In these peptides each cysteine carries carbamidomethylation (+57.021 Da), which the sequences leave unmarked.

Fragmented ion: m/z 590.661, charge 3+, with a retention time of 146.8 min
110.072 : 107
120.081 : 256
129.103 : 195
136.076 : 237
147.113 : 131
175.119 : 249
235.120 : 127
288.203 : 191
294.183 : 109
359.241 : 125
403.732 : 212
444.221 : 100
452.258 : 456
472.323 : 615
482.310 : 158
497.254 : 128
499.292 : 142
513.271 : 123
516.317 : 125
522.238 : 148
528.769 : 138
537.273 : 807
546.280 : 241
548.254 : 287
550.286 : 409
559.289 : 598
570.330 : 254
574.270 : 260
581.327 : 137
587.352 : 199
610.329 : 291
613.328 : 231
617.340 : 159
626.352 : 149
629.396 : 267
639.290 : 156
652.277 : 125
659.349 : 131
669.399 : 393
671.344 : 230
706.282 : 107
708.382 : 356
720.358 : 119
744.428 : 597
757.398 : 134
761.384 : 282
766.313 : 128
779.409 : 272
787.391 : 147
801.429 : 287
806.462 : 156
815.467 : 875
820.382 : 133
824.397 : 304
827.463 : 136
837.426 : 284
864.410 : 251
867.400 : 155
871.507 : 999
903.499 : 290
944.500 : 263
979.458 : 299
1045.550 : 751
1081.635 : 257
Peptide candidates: {"LLNEGVVTEADLQQLK": "99%"}
PTMs: none
Chemical formula: C77H132N20O27
Calculated monoisotopic mass: 1768.9571 Da
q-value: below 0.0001
Protein's organism: Toxoplasma gondii
Precursor neutral mass: 1768.961 Da
Residues the ladder does not order: L1-V6, Q13-L15
Fragment annotation: 147.11 y1; 516.32 y4; 629.40 y5; 744.43 y6; 815.47 y7; 944.50 y8; 1045.55 y9; 626.35 b6; 129.10 y1-H2O; 499.29 y4-NH3; 452.26 b4-H2O; 708.38 b7-NH3

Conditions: Organisms in this study: Homo sapiens and Toxoplasma gondii RH. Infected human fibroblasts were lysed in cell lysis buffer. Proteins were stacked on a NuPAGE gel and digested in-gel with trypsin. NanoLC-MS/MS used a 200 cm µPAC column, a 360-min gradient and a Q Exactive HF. Sample details: strain: RH AP2XII-1 mAID / AP2XI-2 mAID; material: infected human foreskin fibroblast cells; genotype: AP2XII-1 and AP2XI-2 conditional double knockdown (auxin-inducible degron); treatment: indole-3-acetic acid (AP2 depletion); time: 48 h; medium: DMEM with 10% fetal bovine serum. Cleaved with trypsin. Measured on Q Exactive HF.